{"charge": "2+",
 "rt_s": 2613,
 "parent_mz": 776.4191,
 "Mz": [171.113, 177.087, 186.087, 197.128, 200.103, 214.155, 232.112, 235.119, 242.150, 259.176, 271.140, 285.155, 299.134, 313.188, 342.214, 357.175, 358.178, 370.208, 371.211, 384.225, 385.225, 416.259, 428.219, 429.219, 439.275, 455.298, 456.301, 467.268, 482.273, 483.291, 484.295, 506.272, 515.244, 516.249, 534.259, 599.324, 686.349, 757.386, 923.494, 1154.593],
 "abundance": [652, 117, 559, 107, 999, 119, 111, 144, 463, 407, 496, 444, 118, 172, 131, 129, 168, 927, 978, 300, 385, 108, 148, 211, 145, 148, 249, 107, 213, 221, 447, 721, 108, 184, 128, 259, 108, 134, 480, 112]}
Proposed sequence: GQVLCKPGSVTPHTK
Reliability: moderate, 75%
Competing matches: something unlisted - very low, 25%
Measured neutral mass: 1550.824 Da
Annotation: 385.225 is y3, 482.273 is y4, 923.494 is y9, 1154.593 is y11, 186.087 is b2, 285.155 is b3

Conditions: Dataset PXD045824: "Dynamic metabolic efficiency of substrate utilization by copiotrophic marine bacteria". Species in the dataset: Alteromonas macleodii and Ruegeria pomeroyi DSS-3. The digestion used trypsin. Acquisition was done on Orbitrap Fusion.